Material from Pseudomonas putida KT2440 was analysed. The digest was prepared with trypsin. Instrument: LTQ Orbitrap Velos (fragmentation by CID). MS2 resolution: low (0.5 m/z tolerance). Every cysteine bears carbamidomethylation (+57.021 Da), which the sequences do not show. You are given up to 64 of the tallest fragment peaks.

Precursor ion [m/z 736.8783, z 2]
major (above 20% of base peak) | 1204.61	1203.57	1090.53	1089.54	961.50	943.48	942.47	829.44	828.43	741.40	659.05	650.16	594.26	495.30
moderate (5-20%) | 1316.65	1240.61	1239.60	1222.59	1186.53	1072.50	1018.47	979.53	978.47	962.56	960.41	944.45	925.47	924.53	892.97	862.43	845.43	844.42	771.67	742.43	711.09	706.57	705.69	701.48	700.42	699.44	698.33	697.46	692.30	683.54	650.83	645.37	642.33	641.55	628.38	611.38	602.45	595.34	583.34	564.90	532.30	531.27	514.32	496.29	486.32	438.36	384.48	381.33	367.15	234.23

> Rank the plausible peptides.
GVLNFNSFVGGFSK
ID confidence: secure

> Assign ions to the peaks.
- 234.23: y2
- 367.15: b4-NH3
- 381.33: y3
- 438.36: y4
- 495.30: y5
- 496.29: y5 M+1
- 514.32: b5-NH3
- 531.27: b5
- 532.30: b5 M+1
- 594.26: y6
- 595.34: y6 M+1
- 602.45: y11++
- 628.38: b6-NH3
- 645.37: b6
- 659.05: y12++
- 741.40: y7
- 742.43: y7 M+1
- 828.43: y8
- 829.44: y8 M+1
- 862.43: b8-NH3
- 924.53: y9-H2O
- 925.47: y9-NH3
- 942.47: y9
- 943.48: y9 M+1
- 960.41: b9-H2O
- 961.50: b9-NH3
- 962.56: b9-NH3 M+1
- 978.47: b9
- 979.53: b9 M+1
- 1018.47: b10-NH3
- 1072.50: y10-NH3
- 1089.54: y10
- 1090.53: y10 M+1
- 1186.53: y11-NH3
- 1203.57: y11
- 1204.61: y11 M+1
- 1222.59: b12-NH3
- 1239.60: b12
- 1240.61: b12 M+1
- 1316.65: y12

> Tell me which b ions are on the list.
b5, b6, b9 and b12.